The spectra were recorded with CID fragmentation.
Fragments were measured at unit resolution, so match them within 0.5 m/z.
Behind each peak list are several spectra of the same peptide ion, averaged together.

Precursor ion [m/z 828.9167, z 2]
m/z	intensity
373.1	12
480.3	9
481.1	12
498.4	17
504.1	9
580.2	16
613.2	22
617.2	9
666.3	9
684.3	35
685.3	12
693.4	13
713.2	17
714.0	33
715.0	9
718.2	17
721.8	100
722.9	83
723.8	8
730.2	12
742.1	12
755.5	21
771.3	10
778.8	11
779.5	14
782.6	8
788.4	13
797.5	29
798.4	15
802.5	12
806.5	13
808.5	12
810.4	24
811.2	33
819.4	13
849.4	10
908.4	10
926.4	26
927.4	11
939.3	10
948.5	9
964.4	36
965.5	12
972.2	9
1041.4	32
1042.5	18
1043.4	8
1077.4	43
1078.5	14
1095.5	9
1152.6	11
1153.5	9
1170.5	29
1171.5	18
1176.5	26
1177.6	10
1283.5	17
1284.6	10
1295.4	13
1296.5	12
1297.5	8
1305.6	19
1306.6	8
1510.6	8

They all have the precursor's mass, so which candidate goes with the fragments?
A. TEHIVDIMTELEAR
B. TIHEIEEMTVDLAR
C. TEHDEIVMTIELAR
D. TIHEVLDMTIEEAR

D, peptide TIHEVLDMTIEEAR.

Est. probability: 0.99
Annotated peaks:
481.1 → b(4)
504.1 → y(4)
580.2 → b(5)
617.2 → y(5)
693.4 → b(6)
718.2 → y(6)
721.8 → y(12)^2
849.4 → y(7)
939.3 → b(8)
964.4 → y(8)
965.5 → y(8) 13C
1077.4 → y(9)
1078.5 → y(9) 13C
1176.5 → y(10)
1177.6 → y(10) 13C
1305.6 → y(11)
1306.6 → y(11) 13C